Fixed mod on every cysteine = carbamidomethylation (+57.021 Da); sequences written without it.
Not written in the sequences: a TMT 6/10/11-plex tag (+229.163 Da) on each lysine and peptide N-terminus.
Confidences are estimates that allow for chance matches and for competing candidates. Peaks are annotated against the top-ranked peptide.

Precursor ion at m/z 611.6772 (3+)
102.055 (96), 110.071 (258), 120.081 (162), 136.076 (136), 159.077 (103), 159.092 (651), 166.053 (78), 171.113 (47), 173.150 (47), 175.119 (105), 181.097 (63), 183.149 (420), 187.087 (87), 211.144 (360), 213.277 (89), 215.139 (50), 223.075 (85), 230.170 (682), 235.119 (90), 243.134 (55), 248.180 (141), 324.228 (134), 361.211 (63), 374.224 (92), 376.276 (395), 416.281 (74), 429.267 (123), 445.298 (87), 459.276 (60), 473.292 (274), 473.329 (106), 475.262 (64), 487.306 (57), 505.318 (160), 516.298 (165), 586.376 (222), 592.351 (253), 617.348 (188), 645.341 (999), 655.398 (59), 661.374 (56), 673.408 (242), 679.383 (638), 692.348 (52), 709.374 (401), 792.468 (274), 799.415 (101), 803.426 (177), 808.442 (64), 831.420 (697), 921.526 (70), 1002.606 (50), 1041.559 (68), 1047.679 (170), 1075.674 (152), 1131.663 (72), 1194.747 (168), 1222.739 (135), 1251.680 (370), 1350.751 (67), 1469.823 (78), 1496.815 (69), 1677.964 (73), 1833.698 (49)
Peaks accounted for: 376.276: y1; 505.318: y2; 592.351: y3; 679.383: y4; 792.468: y5; 1002.606: y7; 429.267: b3; 516.298: b4; 645.341: b5; 831.420: b6; 1041.559: b8; 487.306: y2-18; 661.374: y4-18; 617.348: a5; 803.426: a6; 324.228: internal-PLL; 102.055: imm E; 159.092: imm W; 230.170: cleaved tag
Sequence: GAASEWPLLSSEK
P(correct): 99%
Other possibilities: n/a
Modified residues: only the fixed ones
Chemical formula: C77[13C]8H135N17[15N]2O25
Calculated mass: 1832.0086 Da
Intensity explained: 50%
Backbone bonds with an ion: 9 of 12
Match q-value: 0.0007
From protein: Transforming acidic coiled-coil-containing protein 2 (TACC2, O95359)
Species: Homo sapiens
Neutral mass: 1832.010 Da

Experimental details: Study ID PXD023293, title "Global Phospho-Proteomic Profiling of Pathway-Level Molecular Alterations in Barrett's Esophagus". Taxon: Homo sapiens. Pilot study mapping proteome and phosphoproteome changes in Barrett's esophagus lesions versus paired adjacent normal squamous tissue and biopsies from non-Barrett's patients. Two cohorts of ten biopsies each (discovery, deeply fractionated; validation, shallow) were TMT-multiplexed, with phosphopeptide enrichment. The sample: material: esophageal biopsy; multiplexed: Barrett's esophagus, paired adjacent normal and non-Barrett's control biopsies. Proteins were proteolysed with trypsin. Measurements were performed with Q Exactive HF-X as the instrument. Processing: isotope clusters collapsed and converted to charge 1; other peaks left as measured.